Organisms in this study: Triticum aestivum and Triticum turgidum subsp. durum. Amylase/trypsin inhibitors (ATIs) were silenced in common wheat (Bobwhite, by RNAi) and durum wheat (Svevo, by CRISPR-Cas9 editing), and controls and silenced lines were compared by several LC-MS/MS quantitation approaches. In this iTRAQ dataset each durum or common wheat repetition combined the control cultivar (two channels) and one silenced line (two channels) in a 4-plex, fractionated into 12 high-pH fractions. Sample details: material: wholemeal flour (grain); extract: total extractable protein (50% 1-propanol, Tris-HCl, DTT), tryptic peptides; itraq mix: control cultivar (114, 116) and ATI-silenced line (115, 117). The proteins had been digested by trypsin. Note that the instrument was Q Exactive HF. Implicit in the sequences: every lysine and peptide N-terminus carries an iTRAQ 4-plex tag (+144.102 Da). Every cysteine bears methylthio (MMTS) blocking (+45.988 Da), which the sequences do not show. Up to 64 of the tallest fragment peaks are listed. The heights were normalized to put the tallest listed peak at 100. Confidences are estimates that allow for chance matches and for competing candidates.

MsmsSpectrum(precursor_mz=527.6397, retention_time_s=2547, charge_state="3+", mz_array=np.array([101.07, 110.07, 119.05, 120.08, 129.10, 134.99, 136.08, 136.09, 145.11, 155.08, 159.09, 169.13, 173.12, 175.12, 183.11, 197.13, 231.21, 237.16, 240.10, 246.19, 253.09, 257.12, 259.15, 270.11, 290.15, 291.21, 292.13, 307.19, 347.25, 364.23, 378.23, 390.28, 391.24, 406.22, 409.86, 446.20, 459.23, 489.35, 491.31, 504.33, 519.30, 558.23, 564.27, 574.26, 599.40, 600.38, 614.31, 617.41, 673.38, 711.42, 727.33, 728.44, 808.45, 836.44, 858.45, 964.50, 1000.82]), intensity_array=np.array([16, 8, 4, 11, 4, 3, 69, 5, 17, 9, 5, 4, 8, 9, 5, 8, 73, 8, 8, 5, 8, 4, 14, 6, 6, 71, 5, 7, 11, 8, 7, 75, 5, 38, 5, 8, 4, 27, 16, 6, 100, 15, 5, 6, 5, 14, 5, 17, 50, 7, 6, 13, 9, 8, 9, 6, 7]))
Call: NFLPGYQQVVK (confidence 0.99)
Mods: only the fixed ones | Molecular formula: C69[13C]6H117N17[15N]2O18 | Order not shown by the fragments: P4-G5
Assignments: 101.07: immonium Q | 120.08: immonium F | 136.08: immonium Y | 145.11: intact tag | 155.08: int(PG) | 257.12: int(QQ) | 259.15: b1 | 291.21: y1 | 292.13: int(YQ) | 378.23: a2 | 390.28: y2 | 406.22: b2 | 446.20: int(PGYQ) | 489.35: y3 | 491.31: a3 | 519.30: b3 | 599.40: y4-H2O | 600.38: y4-NH3 | 617.41: y4 | 673.38: b5 | 728.44: y5-NH3 | 808.45: a6 | 836.44: b6 | 964.50: b7